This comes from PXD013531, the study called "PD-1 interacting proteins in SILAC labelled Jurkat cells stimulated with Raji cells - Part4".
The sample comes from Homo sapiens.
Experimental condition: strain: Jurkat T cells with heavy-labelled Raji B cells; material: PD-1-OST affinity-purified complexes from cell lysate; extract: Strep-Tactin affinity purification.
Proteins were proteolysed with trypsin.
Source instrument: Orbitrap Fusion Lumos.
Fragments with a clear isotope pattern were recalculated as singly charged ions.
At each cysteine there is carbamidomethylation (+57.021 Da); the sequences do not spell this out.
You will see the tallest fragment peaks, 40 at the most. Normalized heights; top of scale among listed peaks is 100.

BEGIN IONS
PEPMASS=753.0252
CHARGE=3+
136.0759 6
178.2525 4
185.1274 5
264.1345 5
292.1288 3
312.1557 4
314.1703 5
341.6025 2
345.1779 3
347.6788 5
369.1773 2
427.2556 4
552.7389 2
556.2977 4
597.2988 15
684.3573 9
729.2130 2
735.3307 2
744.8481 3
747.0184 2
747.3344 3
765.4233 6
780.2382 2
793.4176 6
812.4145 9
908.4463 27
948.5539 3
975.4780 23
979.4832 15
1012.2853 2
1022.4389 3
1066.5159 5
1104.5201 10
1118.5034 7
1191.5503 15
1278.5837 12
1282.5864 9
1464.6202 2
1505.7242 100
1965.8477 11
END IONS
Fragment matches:
185.1274 → y_1
314.1703 → y_2
427.2556 → y_3
556.2977 → y_4
684.3573 → y_5
812.4145 → y_6
975.4780 → y_7
1104.5201 → y_8
1191.5503 → y_9
1278.5837 → y_10
597.2988 → b_6
347.6788 → b_7 2+
793.4176 → b_8
908.4463 → b_9
979.4832 → b_10
1066.5159 → b_11
1282.5864 → b_13
765.4233 → a_8
747.0184 → precursor-H2O 3+
264.1345 → int YQ-CO
292.1288 → int YQ
312.1557 → int PVD
369.1773 → int GPVD
136.0759 → immonium Y
Ranked matches: {"R[Label:13C(6)15N(4)]QTSGGPVDASSEYQQELER[Label:13C(6)15N(4)]": 0.99}
Mods: a heavy SILAC label on R1 and a heavy SILAC label on R20; Error: +0.7 ppm; Matched intensity: 58%; Bond coverage: 14 of 19; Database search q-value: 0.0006; Protein: ATP synthase peripheral stalk subunit F6, mitochondrial (ATP5PF, P18859)